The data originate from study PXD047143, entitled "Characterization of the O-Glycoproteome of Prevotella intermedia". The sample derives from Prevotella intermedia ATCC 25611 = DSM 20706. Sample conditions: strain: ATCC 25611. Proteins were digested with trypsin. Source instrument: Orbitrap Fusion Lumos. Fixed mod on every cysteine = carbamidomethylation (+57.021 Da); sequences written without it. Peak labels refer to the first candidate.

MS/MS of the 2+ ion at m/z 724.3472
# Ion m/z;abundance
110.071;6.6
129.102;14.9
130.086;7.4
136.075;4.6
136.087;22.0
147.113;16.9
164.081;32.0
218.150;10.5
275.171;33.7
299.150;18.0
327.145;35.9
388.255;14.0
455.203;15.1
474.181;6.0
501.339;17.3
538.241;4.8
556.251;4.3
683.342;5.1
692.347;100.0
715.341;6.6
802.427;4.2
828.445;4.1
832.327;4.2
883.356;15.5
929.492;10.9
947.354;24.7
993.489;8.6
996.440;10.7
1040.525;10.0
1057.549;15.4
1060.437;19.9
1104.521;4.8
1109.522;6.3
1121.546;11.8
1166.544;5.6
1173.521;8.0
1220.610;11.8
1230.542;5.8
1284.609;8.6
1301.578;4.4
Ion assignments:
y1+ 147.113
y2+ 218.150
y3+ 275.171
y4+ 388.255
y5+ 501.339
y9+ 993.489
y10+ 1121.546
y11+ 1284.609
b1+ 164.081
b2+ 327.145
b3+ 455.203
b4+ 556.251
b6+ 832.327
b7+ 947.354
b7++ 474.181
b8+ 1060.437
b9+ 1173.521
b10+ 1230.542
b11+ 1301.578
y1-H2O+ 129.102
y1-NH3+ 130.086
y8-CH4SO+ 828.445
y9-CH4SO+ 929.492
y10-CH4SO+ 1057.549
y10-NH3+ 1104.521
y11-CH4SO+ 1220.610
b4-H2O+ 538.241
b7-CH4SO+ 883.356
b8-CH4SO+ 996.440
b9-CH4SO+ 1109.522
b10-CH4SO+ 1166.544
a1+ 136.087
a2+ 299.150
prec-CH4SO++ 692.347
prec-H2O++ 715.341
imm H 110.071
imm Y 136.075
ID: (+26.02)-HYQTM(+15.99)EDLLGAK [medium]
Neutral mass: 1446.680 Da